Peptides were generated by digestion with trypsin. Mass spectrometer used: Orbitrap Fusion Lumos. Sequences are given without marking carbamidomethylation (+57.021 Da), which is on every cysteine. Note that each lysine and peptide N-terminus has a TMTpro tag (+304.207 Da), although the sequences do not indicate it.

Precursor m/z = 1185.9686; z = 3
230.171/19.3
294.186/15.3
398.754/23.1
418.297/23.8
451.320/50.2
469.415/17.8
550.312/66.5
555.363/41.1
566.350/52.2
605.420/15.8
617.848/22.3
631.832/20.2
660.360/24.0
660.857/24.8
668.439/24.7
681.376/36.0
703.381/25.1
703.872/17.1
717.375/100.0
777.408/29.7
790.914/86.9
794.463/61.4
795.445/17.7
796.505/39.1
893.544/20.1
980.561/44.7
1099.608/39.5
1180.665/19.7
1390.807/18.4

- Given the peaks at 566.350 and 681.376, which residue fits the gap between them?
  The step is 115.026; aspartate (D) has residue mass 115.027 and matches it.

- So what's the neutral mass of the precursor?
  The neutral mass is 3554.884 Da, from (m/z − 1.00728) × 3.

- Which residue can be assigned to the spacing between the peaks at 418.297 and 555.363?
  The gap comes to 137.066. The residue that fits is histidine (H), residue mass 137.059.

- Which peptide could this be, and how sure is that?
  LHLQSTDYGNFLANEASPLTVSVIDDK 0.99

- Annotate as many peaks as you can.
  398.75 -> b4²⁺, 418.30 -> b1, 451.32 -> y1, 550.31 -> b7²⁺, 555.36 -> b2, 566.35 -> y2, 631.83 -> b8²⁺, 660.36 -> b9²⁺, 660.86 -> b9²⁺ M+1, 668.44 -> b3, 681.38 -> y3, 717.38 -> b10²⁺, 790.91 -> b11²⁺, 794.46 -> y4, 796.51 -> b4, 980.56 -> y6, 1099.61 -> b7, 1180.67 -> y8, 1390.81 -> y10

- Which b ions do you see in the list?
  b1, b2, b3, b4, b7, b8, b9, b10 and b11.

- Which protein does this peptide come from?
  V-type proton ATPase subunit d 1 (Atp6v0d1, P51863), residues 47 to 73.

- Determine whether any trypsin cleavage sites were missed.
  No missed cleavages.